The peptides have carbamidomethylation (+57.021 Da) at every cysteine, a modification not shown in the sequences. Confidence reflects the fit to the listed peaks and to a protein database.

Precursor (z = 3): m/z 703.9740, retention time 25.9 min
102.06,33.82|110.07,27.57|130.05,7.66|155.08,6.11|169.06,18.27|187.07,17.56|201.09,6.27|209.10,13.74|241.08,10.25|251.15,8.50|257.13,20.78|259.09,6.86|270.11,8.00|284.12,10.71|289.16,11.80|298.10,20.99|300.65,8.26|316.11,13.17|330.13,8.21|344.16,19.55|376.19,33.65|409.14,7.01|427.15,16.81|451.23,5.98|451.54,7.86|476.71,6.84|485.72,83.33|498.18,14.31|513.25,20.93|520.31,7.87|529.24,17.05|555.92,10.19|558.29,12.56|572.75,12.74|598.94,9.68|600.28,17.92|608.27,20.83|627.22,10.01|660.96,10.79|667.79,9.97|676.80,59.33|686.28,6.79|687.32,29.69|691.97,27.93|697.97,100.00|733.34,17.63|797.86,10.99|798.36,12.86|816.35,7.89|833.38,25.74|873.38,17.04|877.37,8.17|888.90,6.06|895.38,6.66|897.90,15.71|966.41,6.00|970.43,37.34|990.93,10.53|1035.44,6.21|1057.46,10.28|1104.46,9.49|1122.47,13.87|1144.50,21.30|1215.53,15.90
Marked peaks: 289.16 = y(3) +GGR, 376.19 = y(4) +S, 513.25 = y(5) +H, 257.13 = y(5)^2, 600.28 = y(6) +S, 300.65 = y(6)^2, 687.32 = y(7) +S, 344.16 = y(7)^2, 816.35 = y(8) +E, 873.38 = y(9) +G, 970.43 = y(10) +P, 485.72 = y(10)^2, 1057.46 = y(11) +S, 529.24 = y(11)^2, 1144.50 = y(12) +S, 572.75 = y(12)^2, 1215.53 = y(13) +A, 608.27 = y(13)^2, 676.80 = y(14)^2 +H, 733.34 = y(15)^2 +L, 797.86 = y(16)^2 +E, 833.38 = y(17)^2 +A, 897.90 = y(18)^2 +E, 598.94 = y(18)^3, 990.93 = y(20)^2 +GE, 660.96 = y(20)^3, 187.07 = b(2) +EG, 316.11 = b(3) +E, 895.38 = b(8), 966.41 = b(9) +A, 476.71 = y(10)-H2O^2, 667.79 = y(14)-H2O^2, 888.90 = y(18)-H2O^2, 169.06 = b(2)-H2O, 298.10 = b(3)-H2O, 427.15 = b(4)-H2O, 498.18 = b(5)-H2O, 627.22 = b(6)-H2O, 877.37 = b(8)-H2O, 1035.44 = b(10)-H2O, 1122.47 = b(11)-H2O, 102.06 = a(1), 697.97 = precursor-H2O^3, 155.08 = internal PG, 201.09 = internal EA, 209.10 = internal HA, 241.08 = internal EE-H2O, 251.15 = internal LH, 259.09 = internal EE, 284.12 = internal PGE, 330.13 = internal EEA, 451.23 = internal AELH, 110.07 = H immonium, 798.36 = y(16)^2 iso1
Likeliest peptide: EGEEAELHASSPGESSHSGGR (0.99)
PTMs: none; Elemental formula: C83H128N28O37; Calculated monoisotopic mass: 2108.8995 Da; Precursor mass error: +0.3 ppm; Matched intensity: 90%; Cleavages seen: 18 of 20; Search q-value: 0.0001; Protein's organism: Marchantia polymorpha

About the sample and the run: The sample derives from Marchantia polymorpha. Enzyme: trypsin. Spectra from Q Exactive Plus, fragmentation method HCD.